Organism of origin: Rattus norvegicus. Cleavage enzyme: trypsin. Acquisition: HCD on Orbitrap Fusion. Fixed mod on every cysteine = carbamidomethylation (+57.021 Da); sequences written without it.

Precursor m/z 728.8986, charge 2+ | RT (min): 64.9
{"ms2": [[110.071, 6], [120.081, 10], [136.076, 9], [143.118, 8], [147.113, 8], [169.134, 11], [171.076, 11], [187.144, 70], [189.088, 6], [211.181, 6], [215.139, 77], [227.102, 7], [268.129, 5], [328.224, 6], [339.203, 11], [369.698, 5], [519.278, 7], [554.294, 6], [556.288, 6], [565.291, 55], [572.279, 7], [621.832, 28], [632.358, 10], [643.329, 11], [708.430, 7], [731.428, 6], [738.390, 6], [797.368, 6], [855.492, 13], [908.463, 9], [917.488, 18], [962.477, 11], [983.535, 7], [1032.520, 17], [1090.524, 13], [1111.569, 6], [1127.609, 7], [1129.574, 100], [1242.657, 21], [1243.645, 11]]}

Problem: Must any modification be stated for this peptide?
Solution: No reportable modification.

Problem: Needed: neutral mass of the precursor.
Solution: Multiplying (m/z − 1.00728) by 2 gives a neutral mass of 1455.783 Da.

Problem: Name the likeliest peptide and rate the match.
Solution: TILPDGEVIADSVK [99%]

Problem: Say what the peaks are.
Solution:
  147.11 y1
  187.14 a2
  215.14 b2
  328.22 b3
  519.28 y5
  556.29 y11-18^2
  565.29 y11^2
  621.83 y12^2
  632.36 y6
  731.43 y7
  917.49 y9
  1032.52 y10
  1111.57 y11-18
  1129.57 y11
  1242.66 y12

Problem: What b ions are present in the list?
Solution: b2 and b3.

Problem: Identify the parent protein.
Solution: Alpha-1-inhibitor 3 (A1i3, P14046), residues 544 to 557; the same sequence is also encoded elsewhere (other genes: 4).

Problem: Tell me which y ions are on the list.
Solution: y1, y5, y6, y7, y9, y10, y11 and y12.

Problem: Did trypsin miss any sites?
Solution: No missed cleavages.